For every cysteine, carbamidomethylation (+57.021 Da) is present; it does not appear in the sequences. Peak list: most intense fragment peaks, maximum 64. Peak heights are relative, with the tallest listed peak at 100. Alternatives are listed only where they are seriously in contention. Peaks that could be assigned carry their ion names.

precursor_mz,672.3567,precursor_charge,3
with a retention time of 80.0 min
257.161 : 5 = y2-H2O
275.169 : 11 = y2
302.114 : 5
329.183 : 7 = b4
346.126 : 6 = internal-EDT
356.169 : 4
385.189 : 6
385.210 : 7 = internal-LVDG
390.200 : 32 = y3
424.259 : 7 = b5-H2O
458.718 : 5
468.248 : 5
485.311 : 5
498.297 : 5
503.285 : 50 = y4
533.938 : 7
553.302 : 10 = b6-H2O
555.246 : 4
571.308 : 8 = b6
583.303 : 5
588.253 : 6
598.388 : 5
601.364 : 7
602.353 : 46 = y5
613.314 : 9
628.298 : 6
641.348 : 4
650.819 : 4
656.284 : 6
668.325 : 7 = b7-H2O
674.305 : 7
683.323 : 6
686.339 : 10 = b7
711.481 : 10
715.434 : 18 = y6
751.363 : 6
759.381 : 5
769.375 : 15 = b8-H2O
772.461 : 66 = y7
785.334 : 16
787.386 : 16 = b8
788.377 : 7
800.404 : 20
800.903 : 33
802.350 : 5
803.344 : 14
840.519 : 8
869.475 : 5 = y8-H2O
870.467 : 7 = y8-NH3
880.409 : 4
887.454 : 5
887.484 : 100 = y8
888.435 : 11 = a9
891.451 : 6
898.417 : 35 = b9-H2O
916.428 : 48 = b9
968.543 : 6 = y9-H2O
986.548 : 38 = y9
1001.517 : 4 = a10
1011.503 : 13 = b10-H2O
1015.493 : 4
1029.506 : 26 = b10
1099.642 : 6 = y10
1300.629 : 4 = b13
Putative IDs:
#1 LGGTIEDTELVDGLVLDQK (confidence 99%)
Elemental formula: C87H147N21O33
Calculated mass: 2014.0470 Da
Explained intensity: 71%
Bonds covered: 13 of 18
Measured neutral mass: 2014.048 Da
Residues the ladder does not order: L1-T4, I5-E6, Q18-K19

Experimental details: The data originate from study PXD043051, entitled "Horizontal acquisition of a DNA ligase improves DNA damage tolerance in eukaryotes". Species sampled: Adineta vaga. Experimental condition: material: whole animal soluble protein extract. Digestion enzyme: trypsin. Acquisition instrument: timsTOF Pro.